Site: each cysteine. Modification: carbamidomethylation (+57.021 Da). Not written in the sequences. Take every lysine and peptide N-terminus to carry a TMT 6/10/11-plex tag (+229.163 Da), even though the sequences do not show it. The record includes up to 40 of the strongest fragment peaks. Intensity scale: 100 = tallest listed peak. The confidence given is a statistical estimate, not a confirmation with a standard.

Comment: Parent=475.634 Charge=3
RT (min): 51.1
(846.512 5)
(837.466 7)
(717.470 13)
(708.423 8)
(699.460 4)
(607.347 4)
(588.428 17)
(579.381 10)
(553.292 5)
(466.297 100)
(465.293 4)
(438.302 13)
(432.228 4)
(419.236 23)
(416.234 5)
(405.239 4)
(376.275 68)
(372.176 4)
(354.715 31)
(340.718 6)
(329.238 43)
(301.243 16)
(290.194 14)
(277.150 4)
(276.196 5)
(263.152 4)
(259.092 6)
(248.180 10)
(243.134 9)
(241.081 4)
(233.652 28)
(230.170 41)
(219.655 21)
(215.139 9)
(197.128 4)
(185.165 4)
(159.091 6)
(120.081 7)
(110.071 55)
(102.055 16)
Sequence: VHLEELVK
Confidence: confident
PTMs: only the fixed ones
Chemical formula: C60[13C]8H115N13[15N]2O17
Bonds covered: 6 of 7
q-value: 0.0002
From protein: Xaa-Pro dipeptidase (PEPD, A0A669D3H1)
Taxon: Oreochromis niloticus
Measured neutral mass: 1423.880 Da
Peak annotations: 102.055 [imm. E] | 110.071 [imm. H] | 215.139 [int(LE-CO)] | 230.170 [tag ion] | 233.652 [b2^2] | 241.081 [int(EE-H2O)] | 243.134 [int(LE)] | 259.092 [int(EE)] | 290.194 [b3^2] | 301.243 [a1] | 329.238 [b1] | 354.715 [b4^2] | 372.176 [int(LEE)] | 376.275 [y1] | 419.236 [b5^2] | 438.302 [a2] | 466.297 [b2] | 579.381 [b3] | 588.428 [y3] | 699.460 [y4-H2O] | 708.423 [b4] | 717.470 [y4] | 837.466 [b5] | 846.512 [y5]

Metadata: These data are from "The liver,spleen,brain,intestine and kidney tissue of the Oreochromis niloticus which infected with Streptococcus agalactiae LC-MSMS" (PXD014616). Sample organism: Oreochromis niloticus niloticus. Conditions of this sample: fraction: 10. The protease here was trypsin. MS2 spectra: HCD, acquired on Q Exactive.